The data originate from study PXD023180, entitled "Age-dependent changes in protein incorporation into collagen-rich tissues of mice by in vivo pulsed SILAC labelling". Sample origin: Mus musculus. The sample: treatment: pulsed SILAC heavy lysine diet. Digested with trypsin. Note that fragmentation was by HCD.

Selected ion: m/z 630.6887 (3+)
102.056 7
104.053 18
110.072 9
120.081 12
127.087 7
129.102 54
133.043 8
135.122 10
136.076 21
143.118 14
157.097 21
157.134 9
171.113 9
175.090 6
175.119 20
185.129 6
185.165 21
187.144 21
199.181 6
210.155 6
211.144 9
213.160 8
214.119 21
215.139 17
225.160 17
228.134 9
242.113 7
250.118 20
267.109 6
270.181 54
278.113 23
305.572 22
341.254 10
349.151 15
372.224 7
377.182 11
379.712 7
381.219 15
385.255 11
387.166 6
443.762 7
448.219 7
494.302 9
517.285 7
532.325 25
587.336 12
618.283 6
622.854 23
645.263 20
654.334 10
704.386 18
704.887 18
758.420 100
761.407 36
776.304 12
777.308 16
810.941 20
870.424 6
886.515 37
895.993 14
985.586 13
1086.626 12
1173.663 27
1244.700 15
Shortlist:
- VGLVNYASTVKPEFPLR: very strong, 99%
Calculated monoisotopic mass: 1889.0411 Da | Precursor mass error: +1.7 ppm | Intensity explained: 71% | Protein match: Matrilin-1 (Matn1, P51942) | Protein positions: 84-100 | Species: Mus musculus | Neutral mass: 1889.044 Da
Assignments:
mz,ion
175.119,y1
385.255,y3
532.325,y4
758.420,y6
379.712,y6(2+)
886.515,y7
443.762,y7(2+)
985.586,y8
1086.626,y9
1173.663,y10
587.336,y10(2+)
1244.700,y11
622.854,y11(2+)
704.386,y12(2+)
761.407,y13(2+)
810.941,y14(2+)
895.993,y16(2+)
157.097,b2
270.181,b3
129.102,a2
143.118,int(GL-CO)
171.113,int(GL)
185.165,int(LV-CO)
211.144,int(PL)
213.160,int(LV)
214.119,int(VN)
250.118,int(NY-CO)
278.113,int(NY)
349.151,int(NYA)
377.182,int(VNY)
448.219,int(VNYA)
102.056,immonium E
120.081,immonium F
136.076,immonium Y
704.887,y12(2+) isotope